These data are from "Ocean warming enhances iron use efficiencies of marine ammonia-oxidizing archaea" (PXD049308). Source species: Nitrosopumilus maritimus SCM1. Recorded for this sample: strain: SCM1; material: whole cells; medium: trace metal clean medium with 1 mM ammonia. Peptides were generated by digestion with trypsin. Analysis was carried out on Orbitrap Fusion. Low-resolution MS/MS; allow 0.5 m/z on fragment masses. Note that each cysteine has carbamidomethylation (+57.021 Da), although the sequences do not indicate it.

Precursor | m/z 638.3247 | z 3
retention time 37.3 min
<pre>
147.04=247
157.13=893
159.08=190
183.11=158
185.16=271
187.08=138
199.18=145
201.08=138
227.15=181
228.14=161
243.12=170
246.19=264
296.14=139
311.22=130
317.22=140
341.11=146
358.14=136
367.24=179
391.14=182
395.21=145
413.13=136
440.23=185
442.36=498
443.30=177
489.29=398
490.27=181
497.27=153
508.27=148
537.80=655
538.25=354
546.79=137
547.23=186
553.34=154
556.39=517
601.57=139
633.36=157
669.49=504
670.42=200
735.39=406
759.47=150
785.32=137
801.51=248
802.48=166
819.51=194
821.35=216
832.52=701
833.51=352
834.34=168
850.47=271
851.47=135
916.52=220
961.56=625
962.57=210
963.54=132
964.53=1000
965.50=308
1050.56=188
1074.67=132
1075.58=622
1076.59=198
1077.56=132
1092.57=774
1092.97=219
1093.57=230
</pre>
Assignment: EDSVGTYSLEYLNPVVK [very strong, 99%]
Elemental formula: C86H133N19O30
Monoisotopic mass: 1911.9466 Da
From protein: DNA polymerase sliding clamp (pcn, A9A2X4)
Protein positions: 191-207
Observed mass: 1911.952 Da
Interpreted peaks: 147.04 is y1+; 246.19 is y2+; 442.36 is y4+; 556.39 is y5+; 669.49 is y6+; 832.52 is y7+; 961.56 is y8+; 1074.67 is y9+; 537.80 is y9++; 227.15 is b2-H2O+; 821.35 is b8-H2O+; 443.30 is y4+ isotope; 670.42 is y6+ isotope; 833.51 is y7+ isotope; 962.57 is y8+ isotope